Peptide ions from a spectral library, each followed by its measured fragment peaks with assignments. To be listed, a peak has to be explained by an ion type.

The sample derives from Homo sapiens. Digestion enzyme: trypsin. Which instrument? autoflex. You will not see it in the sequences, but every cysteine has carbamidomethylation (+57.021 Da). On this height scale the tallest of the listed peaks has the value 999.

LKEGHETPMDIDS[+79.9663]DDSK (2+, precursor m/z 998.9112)
moz:234.142; intensity:75; annotation:y2
moz:349.169; intensity:24; annotation:y3
moz:533.214; intensity:55; annotation:y5-H3PO4
moz:565.304; intensity:33; annotation:b5
moz:631.192; intensity:134; annotation:y5
moz:648.243; intensity:63; annotation:y6-H3PO4
moz:666.352; intensity:29; annotation:a6
moz:694.346; intensity:140; annotation:b6
moz:777.380; intensity:40; annotation:b7-H2O
moz:785.279; intensity:32; annotation:y13++
moz:795.393; intensity:165; annotation:b7
moz:873.337; intensity:27; annotation:b15-H2O++
moz:876.870; intensity:29; annotation:b16-H3PO4++
moz:878.309; intensity:54; annotation:y15++
moz:925.853; intensity:33; annotation:b16++
moz:949.923; intensity:999; annotation:precursor-H3PO4++
moz:989.905; intensity:146; annotation:precursor-H2O++
moz:990.394; intensity:37; annotation:precursor-NH3++
moz:1104.437; intensity:36; annotation:y10-H3PO4
moz:1138.511; intensity:72; annotation:b10
moz:1205.497; intensity:29; annotation:y11-H3PO4
Est. probability: 99%

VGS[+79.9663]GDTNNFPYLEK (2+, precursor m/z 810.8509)
moz:258.147; intensity:79; annotation:y2-H2O
moz:276.152; intensity:200; annotation:y2
moz:389.231; intensity:98; annotation:y3
moz:398.165; intensity:112; annotation:b5-H3PO4
moz:496.141; intensity:154; annotation:b5
moz:499.211; intensity:119; annotation:b6-H3PO4
moz:552.299; intensity:134; annotation:y4
moz:597.187; intensity:85; annotation:b6
moz:649.351; intensity:999; annotation:y5
moz:683.818; intensity:121; annotation:y12-H3PO4++
moz:684.319; intensity:187; annotation:y12-H3PO4++ isotope
moz:712.326; intensity:215; annotation:y13-H3PO4++
moz:727.299; intensity:92; annotation:b8-H3PO4
moz:761.858; intensity:988; annotation:precursor-H3PO4++
moz:778.393; intensity:204; annotation:y6-H2O
moz:796.421; intensity:471; annotation:y6
moz:802.340; intensity:122; annotation:precursor-NH3++
moz:808.259; intensity:76; annotation:b8-NH3
moz:825.281; intensity:90; annotation:b8
moz:874.366; intensity:328; annotation:b9-H3PO4
moz:893.419; intensity:448; annotation:y7-NH3
moz:910.467; intensity:287; annotation:y7
moz:972.344; intensity:89; annotation:b9
moz:1024.514; intensity:260; annotation:y8
moz:1125.546; intensity:188; annotation:y9
Est. probability: 99%

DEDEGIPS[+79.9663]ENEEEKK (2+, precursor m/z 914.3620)
moz:302.097; intensity:284; annotation:int. DEG
moz:342.089; intensity:51; annotation:b3-H2O
moz:360.101; intensity:115; annotation:b3
moz:387.186; intensity:61; annotation:int. EEK
moz:404.249; intensity:89; annotation:y3
moz:471.136; intensity:111; annotation:b4-H2O
moz:528.158; intensity:79; annotation:b5-H2O
moz:536.243; intensity:100; annotation:y9-H3PO4++
moz:546.166; intensity:810; annotation:b5
moz:585.240; intensity:125; annotation:y9++
moz:631.259; intensity:411; annotation:a6
moz:641.243; intensity:185; annotation:b6-H2O
moz:659.250; intensity:794; annotation:b6
moz:685.822; intensity:48; annotation:y12-H3PO4++
moz:766.232; intensity:133; annotation:int. PS[+79.9663]ENEE
moz:856.860; intensity:124; annotation:y14++
moz:865.368; intensity:999; annotation:precursor-H3PO4++
moz:905.426; intensity:67; annotation:y7
moz:905.848; intensity:118; annotation:precursor-NH3++
moz:906.348; intensity:165; annotation:precursor-NH3++ isotope
moz:1071.496; intensity:770; annotation:y9-H3PO4
moz:1072.420; intensity:54; annotation:y8
moz:1169.465; intensity:626; annotation:y9
Est. probability: 99%

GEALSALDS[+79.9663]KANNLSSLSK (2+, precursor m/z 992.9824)
moz:234.142; intensity:66; annotation:y2
moz:258.106; intensity:212; annotation:b3
moz:343.195; intensity:103; annotation:a4
moz:347.226; intensity:151; annotation:y3
moz:371.190; intensity:149; annotation:b4
moz:434.259; intensity:226; annotation:y4
moz:458.224; intensity:160; annotation:b5
moz:501.267; intensity:73; annotation:a6
moz:511.250; intensity:92; annotation:b6-H2O
moz:521.289; intensity:250; annotation:y5
moz:529.259; intensity:286; annotation:b6
moz:614.349; intensity:66; annotation:a7
moz:624.326; intensity:154; annotation:b7-H2O
moz:634.369; intensity:71; annotation:y6
moz:642.340; intensity:143; annotation:b7
moz:663.312; intensity:61; annotation:y12-H2O++
moz:676.300; intensity:100; annotation:b13++
moz:679.863; intensity:61; annotation:y13-H3PO4++
moz:680.365; intensity:77; annotation:y13-H3PO4++ isotope
moz:715.375; intensity:96; annotation:y14-H3PO4++
moz:748.408; intensity:57; annotation:y7
moz:757.368; intensity:84; annotation:b8
moz:758.892; intensity:113; annotation:y15-H3PO4++
moz:764.365; intensity:100; annotation:y14++
moz:807.886; intensity:239; annotation:y15++
moz:862.460; intensity:136; annotation:y8
moz:864.421; intensity:87; annotation:y16++
moz:933.495; intensity:205; annotation:y9
moz:943.994; intensity:999; annotation:precursor-H3PO4++
moz:983.971; intensity:106; annotation:precursor-H2O++
moz:1052.465; intensity:58; annotation:b10
moz:1245.638; intensity:209; annotation:y12-H3PO4
moz:1358.711; intensity:51; annotation:y13-H3PO4
moz:1456.701; intensity:65; annotation:y13
Est. probability: 99%